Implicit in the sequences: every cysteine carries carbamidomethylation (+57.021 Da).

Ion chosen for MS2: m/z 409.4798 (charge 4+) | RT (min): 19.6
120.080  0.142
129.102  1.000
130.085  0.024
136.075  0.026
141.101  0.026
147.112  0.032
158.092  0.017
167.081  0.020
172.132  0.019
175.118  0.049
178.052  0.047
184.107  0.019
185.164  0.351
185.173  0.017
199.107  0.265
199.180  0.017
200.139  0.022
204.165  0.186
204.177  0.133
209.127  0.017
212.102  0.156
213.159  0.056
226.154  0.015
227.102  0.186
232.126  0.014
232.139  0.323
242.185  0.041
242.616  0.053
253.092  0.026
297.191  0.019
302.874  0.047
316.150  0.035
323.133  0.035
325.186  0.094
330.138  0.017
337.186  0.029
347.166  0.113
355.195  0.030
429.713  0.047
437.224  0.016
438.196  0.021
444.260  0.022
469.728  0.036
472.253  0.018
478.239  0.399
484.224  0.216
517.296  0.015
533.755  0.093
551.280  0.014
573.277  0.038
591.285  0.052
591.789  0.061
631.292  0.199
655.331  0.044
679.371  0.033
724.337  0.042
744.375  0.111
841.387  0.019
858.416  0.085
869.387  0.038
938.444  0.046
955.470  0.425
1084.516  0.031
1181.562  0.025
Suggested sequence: IVIKPEPNLFHDGR
Posterior probability: 99%
Molecular formula: C75H119N21O20; Calculated mass: 1633.8940 Da; Precursor mass error: -2.4 ppm; Bond coverage: 12 of 13; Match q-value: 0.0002; Protein: Laminin subunit alpha-2 (Lama2, Q60675); Taxon: Mus musculus; Order taken from the database: I1-V2
Assignments: 120.080 (immonium F), 158.092 (y1-NH3), 175.118 (y1), 184.107 (int PN-CO), 185.164 (a2), 199.107 (int PE-CO), 212.102 (int PN), 213.159 (b2), 226.154 (int KP), 227.102 (int PE), 232.139 (y2), 242.185 (int IK), 242.616 (y4²⁺), 253.092 (int HD), 316.150 (y5²⁺), 325.186 (int PNL), 330.138 (y3-NH3), 337.186 (int KPE-H2O), 347.166 (y3), 355.195 (int KPE), 429.713 (y7²⁺), 437.224 (y11³⁺), 438.196 (int PEPN), 469.728 (y8-NH3²⁺), 472.253 (int PNLF), 478.239 (y8²⁺), 484.224 (y4), 533.755 (y9-H2O²⁺), 551.280 (int PEPNL), 591.285 (y10²⁺), 591.789 (y10²⁺+i), 631.292 (y5), 655.331 (y11²⁺), 724.337 (int PNLFHD), 744.375 (y6), 841.387 (y7-NH3), 858.416 (y7), 938.444 (y8-NH3), 955.470 (y8), 1084.516 (y9), 1181.562 (y10)

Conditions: Source species: Mus musculus. Experimental condition: genotype: wild type; treatment: anti-DBT antibody pull-down. Proteins were cut into peptides with trypsin. Spectra from Q Exactive, fragmentation method HCD.